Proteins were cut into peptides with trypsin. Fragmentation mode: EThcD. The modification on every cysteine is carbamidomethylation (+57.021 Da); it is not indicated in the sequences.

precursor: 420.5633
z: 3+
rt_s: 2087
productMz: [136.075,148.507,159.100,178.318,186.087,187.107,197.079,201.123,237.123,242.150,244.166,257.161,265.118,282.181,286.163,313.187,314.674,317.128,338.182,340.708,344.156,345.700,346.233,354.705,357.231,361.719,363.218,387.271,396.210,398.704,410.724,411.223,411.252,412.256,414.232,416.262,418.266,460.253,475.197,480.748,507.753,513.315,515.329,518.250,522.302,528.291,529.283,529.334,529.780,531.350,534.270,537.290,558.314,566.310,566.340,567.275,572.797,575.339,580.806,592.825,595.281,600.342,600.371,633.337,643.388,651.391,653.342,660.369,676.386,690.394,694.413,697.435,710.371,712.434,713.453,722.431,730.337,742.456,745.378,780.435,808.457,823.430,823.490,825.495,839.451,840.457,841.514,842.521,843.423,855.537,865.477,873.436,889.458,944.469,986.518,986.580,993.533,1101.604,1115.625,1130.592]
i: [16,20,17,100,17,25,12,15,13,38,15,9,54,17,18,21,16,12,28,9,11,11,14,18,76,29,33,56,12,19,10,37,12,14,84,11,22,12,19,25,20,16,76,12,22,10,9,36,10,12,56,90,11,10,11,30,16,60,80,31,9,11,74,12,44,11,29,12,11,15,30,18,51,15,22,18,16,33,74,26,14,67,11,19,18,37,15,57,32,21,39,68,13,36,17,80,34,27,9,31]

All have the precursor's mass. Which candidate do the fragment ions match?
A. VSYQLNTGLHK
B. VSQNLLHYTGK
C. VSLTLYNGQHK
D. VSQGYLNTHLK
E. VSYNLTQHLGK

C: VSLTLYNGQHK. Matching b, y, c and z ions: 9 for A, 6 for B, 18 for C, 7 for D and 10 for E.

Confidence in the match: 0.99
Assignments:
  480.748 y8²⁺
  537.290 y9²⁺
  580.806 y10²⁺
  396.210 z3
  567.275 z5
  730.337 z6
  843.423 z7
  944.469 z8
  529.283 z9²⁺
  572.797 z10²⁺
  187.107 b2
  418.266 c4
  531.350 c5
  694.413 c6
  808.457 c7
  865.477 c8
  993.533 c9
  1130.592 c10
  282.181 b3-H2O
  136.075 Y immonium
  529.780 z9²⁺ isotope